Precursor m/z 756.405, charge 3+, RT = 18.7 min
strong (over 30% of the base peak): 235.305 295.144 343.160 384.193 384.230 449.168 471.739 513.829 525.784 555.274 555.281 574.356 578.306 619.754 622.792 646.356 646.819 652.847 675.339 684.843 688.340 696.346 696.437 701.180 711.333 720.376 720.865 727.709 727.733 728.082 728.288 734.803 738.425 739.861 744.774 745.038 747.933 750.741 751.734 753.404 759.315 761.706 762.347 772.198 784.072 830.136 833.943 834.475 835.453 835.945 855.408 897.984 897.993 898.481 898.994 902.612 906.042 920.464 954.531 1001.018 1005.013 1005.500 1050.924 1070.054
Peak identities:
574.356: y5
833.943: y17^2
897.993: y18^2 +K
954.531: y19^2 +L
646.819: b14^2
696.346: b15^2 +V
753.404: y15-17^2
471.739: b11-18^2
750.741: parent-17^3
Interpretation: SSGQLKSGGSAFGQVKSSVSQIK
Confidence in the match: strong, 90%
Modified residues: none | Explained intensity: 18% | Backbone bonds with an ion: 6 of 22 | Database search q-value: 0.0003

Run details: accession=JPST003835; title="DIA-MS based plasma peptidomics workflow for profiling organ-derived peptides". The origin of the sample is Mus musculus. Sample details: material: muscle; extract: endogenous peptide extract. Measurement was carried out with no protease digestion. Tandem mass spectra were obtained on timsTOF HT.